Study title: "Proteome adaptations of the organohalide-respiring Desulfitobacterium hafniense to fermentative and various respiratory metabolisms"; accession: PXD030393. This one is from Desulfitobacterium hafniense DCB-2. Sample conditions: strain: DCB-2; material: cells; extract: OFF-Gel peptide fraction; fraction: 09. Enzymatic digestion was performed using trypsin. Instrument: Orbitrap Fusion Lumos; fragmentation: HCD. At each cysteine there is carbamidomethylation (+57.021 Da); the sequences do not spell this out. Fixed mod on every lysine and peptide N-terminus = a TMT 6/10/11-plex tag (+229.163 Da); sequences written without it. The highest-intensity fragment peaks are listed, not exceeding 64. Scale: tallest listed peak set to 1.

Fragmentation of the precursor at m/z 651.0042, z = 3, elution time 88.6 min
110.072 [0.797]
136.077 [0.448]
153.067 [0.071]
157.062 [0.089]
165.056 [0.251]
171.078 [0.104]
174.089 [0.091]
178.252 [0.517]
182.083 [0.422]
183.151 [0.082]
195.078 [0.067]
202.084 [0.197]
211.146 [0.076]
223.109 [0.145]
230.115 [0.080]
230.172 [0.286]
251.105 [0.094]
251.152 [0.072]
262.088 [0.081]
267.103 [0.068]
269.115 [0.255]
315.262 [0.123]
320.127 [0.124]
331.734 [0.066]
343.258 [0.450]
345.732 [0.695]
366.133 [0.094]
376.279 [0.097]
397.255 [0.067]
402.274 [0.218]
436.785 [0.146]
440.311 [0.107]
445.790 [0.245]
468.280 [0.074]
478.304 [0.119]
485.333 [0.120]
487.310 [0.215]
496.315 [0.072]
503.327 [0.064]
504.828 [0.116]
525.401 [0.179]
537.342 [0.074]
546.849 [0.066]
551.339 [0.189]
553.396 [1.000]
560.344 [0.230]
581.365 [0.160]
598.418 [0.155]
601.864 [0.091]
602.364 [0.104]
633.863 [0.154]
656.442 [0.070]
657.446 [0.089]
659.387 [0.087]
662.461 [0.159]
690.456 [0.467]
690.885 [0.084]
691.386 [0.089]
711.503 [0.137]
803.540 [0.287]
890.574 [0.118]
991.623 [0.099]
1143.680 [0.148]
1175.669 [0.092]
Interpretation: LPLHLSTQM(+15.99)NSTNSY
Chance of being right: 99%
Lower-ranked matches: none close
Modifications: oxidation on M9
Elemental formula: C81[13C]4H136N21[15N]O28S
Monoisotopic mass: 1949.9720 Da
Precursor error: +9.6 ppm
Source protein: Peptidase U32 (Dhaf_3558, B8FQB5)
Protein positions: 117-131
Taxon: Desulfitobacterium hafniense
Observed mass: 1949.991 Da
Peptide ends: one end was not made by the enzyme
Order taken from the database: S11-N13
Ion assignments: 110.072 (H immonium), 136.077 (Y immonium), 174.089 (internal NS-CO), 182.083 (y1), 183.151 (internal PL-CO), 202.084 (internal NS), 211.146 (internal PL), 230.115 (internal TQ), 230.172 (tag ion), 251.105 (y2-H2O), 251.152 (internal LH), 262.088 (internal M(+15.99)N), 269.115 (y2), 315.262 (a1), 343.258 (b1), 345.732 (b4 2+), 366.133 (y3-NH3), 402.274 (b5 2+), 436.785 (b6-H2O 2+), 440.311 (b2), 445.790 (b6 2+), 487.310 (b7-H2O 2+), 496.315 (b7 2+), 525.401 (a3), 551.339 (b8-H2O 2+), 553.396 (b3), 560.344 (b8 2+), 633.863 (b9 2+), 662.461 (a4), 690.456 (b4), 690.885 (b10 2+), 691.386 (b10 2+ isotope), 803.540 (b5), 890.574 (b6), 991.623 (b7)